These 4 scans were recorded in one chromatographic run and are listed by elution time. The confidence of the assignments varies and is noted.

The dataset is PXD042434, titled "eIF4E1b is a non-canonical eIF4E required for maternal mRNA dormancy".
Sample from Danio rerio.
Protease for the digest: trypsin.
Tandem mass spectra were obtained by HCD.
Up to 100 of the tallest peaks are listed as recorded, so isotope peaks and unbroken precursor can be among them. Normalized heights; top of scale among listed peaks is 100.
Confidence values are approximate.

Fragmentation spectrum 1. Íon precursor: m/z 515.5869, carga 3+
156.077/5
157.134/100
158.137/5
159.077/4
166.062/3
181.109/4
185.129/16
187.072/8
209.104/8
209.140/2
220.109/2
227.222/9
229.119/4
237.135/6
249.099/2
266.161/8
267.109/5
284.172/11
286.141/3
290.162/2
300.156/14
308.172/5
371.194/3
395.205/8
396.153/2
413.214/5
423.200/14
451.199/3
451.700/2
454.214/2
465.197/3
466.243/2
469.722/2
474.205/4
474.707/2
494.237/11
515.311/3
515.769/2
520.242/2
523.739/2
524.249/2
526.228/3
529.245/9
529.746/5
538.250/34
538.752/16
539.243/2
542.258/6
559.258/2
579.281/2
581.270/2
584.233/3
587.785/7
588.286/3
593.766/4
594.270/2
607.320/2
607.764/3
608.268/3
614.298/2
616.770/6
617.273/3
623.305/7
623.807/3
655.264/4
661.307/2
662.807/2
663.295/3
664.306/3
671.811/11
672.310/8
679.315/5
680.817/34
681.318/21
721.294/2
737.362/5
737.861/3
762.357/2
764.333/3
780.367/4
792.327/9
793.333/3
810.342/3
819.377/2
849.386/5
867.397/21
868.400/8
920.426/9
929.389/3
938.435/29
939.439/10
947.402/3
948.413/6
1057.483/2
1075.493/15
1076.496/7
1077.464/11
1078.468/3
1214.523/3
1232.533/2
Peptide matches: no reliable match
Observed mass: 1543.739 Da

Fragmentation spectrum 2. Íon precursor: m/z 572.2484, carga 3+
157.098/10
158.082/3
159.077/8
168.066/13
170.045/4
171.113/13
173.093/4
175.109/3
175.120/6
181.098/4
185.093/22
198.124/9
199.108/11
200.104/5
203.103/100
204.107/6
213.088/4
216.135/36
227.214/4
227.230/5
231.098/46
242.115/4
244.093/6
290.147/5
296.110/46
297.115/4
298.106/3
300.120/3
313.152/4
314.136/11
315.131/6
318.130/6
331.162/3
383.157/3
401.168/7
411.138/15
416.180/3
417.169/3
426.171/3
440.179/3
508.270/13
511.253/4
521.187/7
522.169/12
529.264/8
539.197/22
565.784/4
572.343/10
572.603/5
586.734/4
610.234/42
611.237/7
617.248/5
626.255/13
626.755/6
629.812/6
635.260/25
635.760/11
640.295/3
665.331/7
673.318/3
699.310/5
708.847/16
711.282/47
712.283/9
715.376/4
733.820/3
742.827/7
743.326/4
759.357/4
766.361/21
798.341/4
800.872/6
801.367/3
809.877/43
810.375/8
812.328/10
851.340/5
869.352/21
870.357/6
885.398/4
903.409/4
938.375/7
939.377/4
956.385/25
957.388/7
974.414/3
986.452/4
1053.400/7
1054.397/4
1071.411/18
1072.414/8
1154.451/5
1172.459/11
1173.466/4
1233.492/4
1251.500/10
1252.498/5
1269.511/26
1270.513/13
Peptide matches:
  TESKPTN[+0.9840]SGTTAQDC[+45.9877]K [very likely]
Observed mass: 1713.723 Da
Peak assignments: 159.08 int GT | 171.11 int PT-CO | 173.09 int TA | 181.10 int PT-H2O | 198.12 int SK-H2O | 199.11 int PT | 200.10 int AQ | 203.10 a2 | 204.11 a2 isotope | 213.09 b2-H2O | 216.14 int SK | 231.10 b2 | 244.09 int QD | 296.11 y2 | 297.12 y2 isotope | 300.12 b3-H2O | 314.14 int PTN[+0.9840] | 315.13 int AQD | 318.13 b3 | 331.16 int GTTA | 401.17 int PTN[+0.9840]S | 411.14 y3 | 416.18 int TAQD | 426.17 y8-H2O²⁺ | 521.19 y4-H2O | 522.17 y4-NH3 | 539.20 y4 | 586.73 y11²⁺ | 610.23 y5 | 611.24 y5 isotope | 626.26 y12-H2O²⁺ | 626.76 y12-H2O²⁺ isotope | 635.26 y12²⁺ | 635.76 y12²⁺ isotope | 699.31 y13²⁺ | 711.28 y6 | 712.28 y6 isotope | 733.82 y14-H2O²⁺ | 742.83 y14²⁺ | 743.33 y14²⁺ isotope | 759.36 b7 | 798.34 y15-H2O²⁺ | 812.33 y7 | 851.34 y8-H2O | 869.35 y8 | 870.36 y8 isotope | 885.40 b9-H2O | 903.41 b9 | 938.38 y9-H2O | 939.38 y9-H2O isotope | 956.39 y9 | 957.39 y9 isotope | 986.45 b10-H2O | 1053.40 y10-H2O | 1054.40 y10-H2O isotope | 1071.41 y10 | 1072.41 y10 isotope | 1154.45 y11-H2O | 1172.46 y11 | 1173.47 y11 isotope | 1251.50 y12-H2O | 1252.50 y12-H2O isotope | 1269.51 y12 | 1270.51 y12 isotope

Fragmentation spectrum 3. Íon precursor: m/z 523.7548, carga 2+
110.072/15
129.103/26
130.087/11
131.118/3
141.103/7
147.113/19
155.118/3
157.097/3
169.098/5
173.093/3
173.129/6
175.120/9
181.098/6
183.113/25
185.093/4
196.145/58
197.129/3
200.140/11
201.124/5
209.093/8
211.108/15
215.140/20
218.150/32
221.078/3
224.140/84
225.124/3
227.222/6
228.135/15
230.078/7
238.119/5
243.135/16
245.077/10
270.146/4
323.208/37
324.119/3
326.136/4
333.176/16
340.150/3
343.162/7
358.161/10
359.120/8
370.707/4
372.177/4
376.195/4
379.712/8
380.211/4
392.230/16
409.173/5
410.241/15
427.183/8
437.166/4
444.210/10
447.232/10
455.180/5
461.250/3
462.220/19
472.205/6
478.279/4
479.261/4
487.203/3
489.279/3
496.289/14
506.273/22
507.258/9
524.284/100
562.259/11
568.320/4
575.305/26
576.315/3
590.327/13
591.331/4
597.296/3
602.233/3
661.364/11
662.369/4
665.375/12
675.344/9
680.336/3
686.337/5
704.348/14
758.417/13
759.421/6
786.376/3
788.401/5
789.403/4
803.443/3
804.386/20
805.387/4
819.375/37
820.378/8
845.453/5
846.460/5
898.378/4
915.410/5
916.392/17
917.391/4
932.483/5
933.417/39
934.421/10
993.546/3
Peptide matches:
  LNDELQ[Deamidated]DAK [near certain]
Observed mass: 1045.495 Da
Peak assignments: 129.10 y1-H2O | 130.09 y1-NH3 | 147.11 y1 | 200.14 a2 | 201.12 y2-NH3 | 211.11 b2-NH3 | 218.15 y2 | 228.14 b2 | 326.14 b3-NH3 | 333.18 y3 | 340.15 int DEL-H2O | 343.16 b3 | 358.16 int DEL | 359.12 int NDE | 372.18 int ELQ[Deamidated] | 444.21 y4-H2O | 455.18 b4-NH3 | 462.22 y4 | 472.21 b4 | 487.20 int DELQ[Deamidated] | 575.31 y5 | 686.34 y6-H2O | 704.35 y6 | 819.38 y7 | 820.38 y7 isotope | 915.41 y8-H2O | 916.39 y8-NH3 | 917.39 y8-NH3 isotope | 933.42 y8 | 934.42 y8 isotope

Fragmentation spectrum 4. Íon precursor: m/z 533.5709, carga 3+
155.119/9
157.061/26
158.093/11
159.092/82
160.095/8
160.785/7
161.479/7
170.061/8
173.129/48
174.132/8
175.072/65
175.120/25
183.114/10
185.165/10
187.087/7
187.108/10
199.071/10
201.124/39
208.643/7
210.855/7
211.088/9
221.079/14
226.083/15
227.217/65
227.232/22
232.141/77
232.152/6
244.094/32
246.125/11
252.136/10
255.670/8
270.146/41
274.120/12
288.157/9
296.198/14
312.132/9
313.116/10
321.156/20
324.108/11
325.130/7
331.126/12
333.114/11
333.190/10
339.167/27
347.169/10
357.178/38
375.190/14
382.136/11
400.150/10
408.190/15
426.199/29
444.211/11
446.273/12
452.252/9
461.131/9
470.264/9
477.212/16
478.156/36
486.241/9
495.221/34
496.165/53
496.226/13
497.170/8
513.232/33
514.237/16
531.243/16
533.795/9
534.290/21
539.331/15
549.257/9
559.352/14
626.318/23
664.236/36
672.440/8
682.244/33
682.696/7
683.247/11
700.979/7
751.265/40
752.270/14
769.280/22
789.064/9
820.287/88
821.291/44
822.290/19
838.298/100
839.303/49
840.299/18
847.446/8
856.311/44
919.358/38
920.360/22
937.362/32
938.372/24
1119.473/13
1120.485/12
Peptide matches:
  SSS[-18.0106]SLSIVSSWC[+45.9877]DGR [long shot]
  S[-18.0106]SSSLSIVSSWC[+45.9877]DGR [long shot]
  SS[-18.0106]SSLSIVSSWC[+45.9877]DGR [long shot]
Positional isomers that this scan does not fully resolve.
Observed mass: 1597.691 Da
Peak assignments (top candidate): 157.06 b2-H2O | 158.09 y1-NH3 | 159.09 immonium W | 160.10 immonium W isotope | 173.13 int SL-CO | 174.13 int SL-CO isotope | 175.07 b2 | 175.12 y1 | 183.11 int SL-H2O | 187.11 int VS | 201.12 int SL | 226.08 b3-H2O | 232.14 y2 | 244.09 b3 | 246.13 int SW-CO | 252.14 int S[-18.0106]SL-H2O | 270.15 int S[-18.0106]SL | 274.12 int SW | 288.16 int SLS | 313.12 b4-H2O | 331.13 b4 | 333.11 y5-NH3²⁺ | 347.17 y3 | 357.18 int SS[-18.0106]SL | 426.20 b5-H2O | 444.21 b5 | 478.16 y4-H2O | 496.17 y4 | 497.17 y4 isotope | 513.23 b6-H2O | 514.24 b6-H2O isotope | 531.24 b6 | 626.32 b7-H2O | 664.24 y5-H2O | 682.24 y5 | 683.25 y5 isotope | 751.27 y6-H2O | 752.27 y6-H2O isotope | 769.28 y6 | 838.30 y7-H2O | 839.30 y7-H2O isotope | 840.30 y7-H2O 2nd isotope | 856.31 y7 | 937.36 y8-H2O | 938.37 y8-H2O isotope